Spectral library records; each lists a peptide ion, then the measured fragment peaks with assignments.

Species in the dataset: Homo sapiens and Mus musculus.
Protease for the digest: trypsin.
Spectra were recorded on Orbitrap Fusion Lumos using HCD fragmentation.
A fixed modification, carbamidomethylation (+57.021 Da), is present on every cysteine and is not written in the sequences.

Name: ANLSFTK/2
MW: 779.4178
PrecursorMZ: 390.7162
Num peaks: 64
141.066 42
147.113 54 y1+
152.034 5
158.092 9 a2+
169.061 42 b2-NH3+
169.134 3
173.129 3 LS-CO internal
178.278 9
183.113 4 LS-H2O internal
185.165 4
186.087 66 b2+
197.128 6
200.139 13 NL-CO internal
201.123 5 LS internal
207.113 10 SF-CO internal
221.128 7 FT-CO internal
226.119 4
228.134 7 NL internal
230.150 17 y2-H2O+
235.108 10 SF internal
244.166 5
246.181 8
247.108 41
248.161 79 y2+
249.124 7 FT internal
254.150 23
270.145 9
275.103 7
282.145 3 b3-NH3+
296.161 3
297.156 4
298.139 4
299.171 4 b3+
314.153 8
318.145 4 SFT-H2O internal
323.172 6
330.181 10 LSF-H2O internal
336.155 8 SFT internal
338.171 12
341.182 15
348.192 3 LSF internal
351.166 9
369.176 8 b4-NH3+
372.224 9
377.218 6 y3-H2O+
393.250 5
395.229 55 y3+
427.197 5
431.230 3
444.225 3
449.240 4 LSFT internal
464.250 9 y4-H2O+
482.261 100 y4+
492.795 4
498.775 6
546.256 4
577.334 10 y5-H2O+
595.344 80 y5+
605.329 4
617.366 3
674.347 7
692.360 60 y6-NH3+
709.387 30 y6+
739.409 6
Match probability: 0.99

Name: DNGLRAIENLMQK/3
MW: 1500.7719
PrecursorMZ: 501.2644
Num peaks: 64
143.045 4
147.113 11 y1+
185.056 20
195.040 11
200.139 4
202.082 7 a2+
212.067 9 b2-H2O+
213.051 10 b2-NH3+
230.077 17 b2+
240.135 6
257.161 11 y2-H2O+
258.145 20 y2-NH3+
260.107 8 MQ internal
275.172 18 y2+
287.099 5 b3+
305.652 4 b6-NH3++
337.151 4
339.191 5
348.196 23
355.162 6
356.709 7
357.178 4 IEN internal
371.175 4
406.213 36 y3+
519.297 16 y4+
529.281 3
539.258 11 b5-NH3+
543.295 4 y9-NH3++
550.274 4
551.807 11 y9++
582.300 6
592.284 7
608.349 13 y10++
610.295 33 b6-NH3+
616.313 7 y5-NH3+
627.322 15 b6+
628.345 10 y11-NH3++
633.339 34 y5+
636.859 100 y11++
640.378 5
676.362 9
676.858 11
685.367 5 y12-NH3++
693.881 8 y12++
695.384 6
699.369 5
705.368 4
723.379 20 b7-NH3+
727.345 4
740.406 7 b7+
744.372 9 y6-H2O+
745.358 14 y6-NH3+
754.421 7
762.382 33 y6+
773.351 4
852.422 11 b8-NH3+
867.505 11
869.448 8 b8+
946.504 3 y8+
966.464 14 b9-NH3+
970.550 4
983.490 9 b9+
998.545 16
1126.603 7
Match probability: 0.99

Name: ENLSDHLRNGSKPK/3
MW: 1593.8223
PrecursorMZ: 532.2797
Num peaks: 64
145.061 13
147.113 14 y1+
157.061 6
173.056 44
176.020 7
178.277 22
181.061 6
194.030 11
199.071 9
201.123 9
212.041 21
226.082 25 b2-H2O+
226.155 14 y2-H2O+
244.093 22 b2+
244.166 34 y2+
272.124 6
303.047 14
311.172 9
321.058 14
339.166 7 b3-H2O+
393.733 6 y7++
396.212 63
436.704 7
437.925 6
445.584 6
445.746 16
450.275 11 y8++
451.253 8 y12+++
468.212 39
472.258 17
505.279 7
508.618 17
509.800 6 y9-H2O++
510.761 11
514.251 10
514.600 12
515.236 9
518.804 33 y9++
520.275 43
520.605 46
523.254 18
523.748 25
526.278 100 precursor-H2O+++
576.318 25 y10++
610.830 21 y11-H2O++
614.839 6
619.834 95 y11++
663.321 6
667.329 7 b12-H2O++
667.376 8 y12-H2O++
667.836 8 b12-H2O++ 13C
676.376 53 y12++
678.284 6 b6-H2O+
693.369 7
694.362 8
724.871 9 b13++
733.397 13 y13++
738.882 32
757.415 9
791.416 81
793.438 11
943.512 7
995.503 14
1108.587 10
Match probability: 0.99

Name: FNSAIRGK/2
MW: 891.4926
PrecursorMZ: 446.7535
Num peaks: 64
147.113 6 y1+
149.045 5
175.086 3
178.273 6
178.283 7
196.144 5
197.128 15
202.082 2 NS internal
214.155 4
217.097 22
224.139 4
225.123 3
226.118 4
234.124 6 a2+
245.092 14 b2-NH3+
261.156 8
262.119 23 b2+
307.192 4 y6-H2O++
316.198 4 y6++
331.140 4 b3-H2O+
332.124 3 b3-NH3+
341.018 5
342.018 5
343.016 9
349.150 4 b3+
353.182 3
354.166 3
359.028 9
360.029 11
360.235 8 y3+
361.026 21
364.213 4 y7-H2O++
364.706 4 y7-NH3++
372.188 4
373.219 8 y7++
374.250 2
375.166 6
389.214 3
429.235 6
431.087 4
437.219 9
437.749 3 precursor-H2O++
438.240 9 precursor-NH3++
473.319 22 y4+
503.293 7
520.255 4
521.258 5
522.254 3
544.356 25 y5+
605.365 3
606.362 4
613.377 5 y6-H2O+
614.361 4 y6-NH3+
617.337 3
631.388 100 y6+
632.289 3
649.295 3
650.300 7
710.393 3
727.420 4 y7-H2O+
728.404 18 y7-NH3+
745.430 44 y7+
756.398 14
764.398 2
Match probability: 0.99